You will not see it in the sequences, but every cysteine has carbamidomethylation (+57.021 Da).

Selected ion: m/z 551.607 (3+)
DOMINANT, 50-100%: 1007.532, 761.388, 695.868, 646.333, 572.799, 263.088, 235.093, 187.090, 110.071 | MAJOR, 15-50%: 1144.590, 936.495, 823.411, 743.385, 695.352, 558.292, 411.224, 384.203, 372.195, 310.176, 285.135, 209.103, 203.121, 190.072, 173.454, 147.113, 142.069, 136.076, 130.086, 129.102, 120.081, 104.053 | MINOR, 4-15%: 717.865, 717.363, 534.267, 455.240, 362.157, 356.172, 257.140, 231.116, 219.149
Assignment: MMVFHALQHFTYK
Confidence: 0.99
PTMs: none
Chemical formula: C78H113N19O17S2
Matched intensity: 81%
Backbone bonds with an ion: 12 of 12
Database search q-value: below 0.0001
Source protein: Citrate lyase subunit beta (citE, A0AA86ANL9)
Residues whose order the peaks leave open: none
Marked peaks: 104.053 is immonium M, 110.071 is immonium H, 120.081 is immonium F, 129.102 is y1-H2O, 130.086 is y1-NH3, 136.076 is immonium Y, 147.113 is y1, 203.121 is MV-CO internal, 209.103 is HA internal, 231.116 is MV internal, 235.093 is a2, 257.140 is FH-CO internal, 263.088 is b2, 285.135 is FH internal, 310.176 is y2, 356.172 is FHA internal, 362.157 is b3, 384.203 is VFH internal, 411.224 is y3, 455.240 is VFHA internal, 558.292 is y4, 572.799 is y9²⁺, 646.333 is y10²⁺, 695.352 is y5, 695.868 is y11²⁺, 761.388 is y12²⁺, 823.411 is y6, 936.495 is y7, 1007.532 is y8, 1144.590 is y9

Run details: The study covers Sulfurospirillum multivorans and Sulfurospirillum cavolei NBRC 109482. Cells lysed by bead mill; crude extract run briefly into SDS gel, band excised, reduced, alkylated, trypsin digested, ZipTip desalted; nano-LC C18 90 min gradient, Orbitrap Fusion DDA with HCD. Sample conditions: material: cells; extract: crude extract, short SDS gel cleanup. For digestion, trypsin was used. These are HCD spectra acquired on Orbitrap Fusion.